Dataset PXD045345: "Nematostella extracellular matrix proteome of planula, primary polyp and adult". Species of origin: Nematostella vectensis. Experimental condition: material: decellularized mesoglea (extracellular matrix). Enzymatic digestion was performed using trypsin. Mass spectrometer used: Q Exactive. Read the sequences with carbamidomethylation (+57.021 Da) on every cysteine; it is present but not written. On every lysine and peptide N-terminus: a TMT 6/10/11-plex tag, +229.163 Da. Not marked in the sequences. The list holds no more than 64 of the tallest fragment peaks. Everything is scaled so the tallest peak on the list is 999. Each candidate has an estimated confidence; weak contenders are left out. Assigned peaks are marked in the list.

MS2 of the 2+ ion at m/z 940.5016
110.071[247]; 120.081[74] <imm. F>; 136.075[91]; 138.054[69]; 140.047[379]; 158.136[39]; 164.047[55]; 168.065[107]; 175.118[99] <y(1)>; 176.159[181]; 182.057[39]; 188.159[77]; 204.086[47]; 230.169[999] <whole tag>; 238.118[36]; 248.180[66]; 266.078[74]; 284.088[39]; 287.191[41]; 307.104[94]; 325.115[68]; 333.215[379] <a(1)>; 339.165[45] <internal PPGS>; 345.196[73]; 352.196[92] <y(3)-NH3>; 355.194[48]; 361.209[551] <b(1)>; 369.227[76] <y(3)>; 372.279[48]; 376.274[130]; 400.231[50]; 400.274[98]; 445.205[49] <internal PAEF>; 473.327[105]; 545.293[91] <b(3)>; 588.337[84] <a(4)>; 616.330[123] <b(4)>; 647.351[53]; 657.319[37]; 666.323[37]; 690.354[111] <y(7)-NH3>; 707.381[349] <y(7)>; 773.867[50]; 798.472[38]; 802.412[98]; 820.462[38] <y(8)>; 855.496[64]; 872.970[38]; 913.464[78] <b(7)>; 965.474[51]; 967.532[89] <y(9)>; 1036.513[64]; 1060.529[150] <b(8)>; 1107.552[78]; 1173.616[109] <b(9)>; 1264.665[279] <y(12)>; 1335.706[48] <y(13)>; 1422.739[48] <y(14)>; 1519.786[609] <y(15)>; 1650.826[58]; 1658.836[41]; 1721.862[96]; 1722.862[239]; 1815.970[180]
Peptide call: MPSAPAEFIPPGSPPR [very high]
Modifications: only the fixed ones | Elemental formula: C83[13C]4H135N20[15N]O23S | Calculated monoisotopic mass: 1878.9865 Da | Error: +1.1 ppm | Matched intensity: 56% | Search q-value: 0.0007 | Protein match: Elongator complex protein 1 (NEMVEDRAFT_v1g189570, A7SGD5) | Precursor neutral mass: 1878.989 Da | Residues the ladder does not order: P5-E7, P10-S13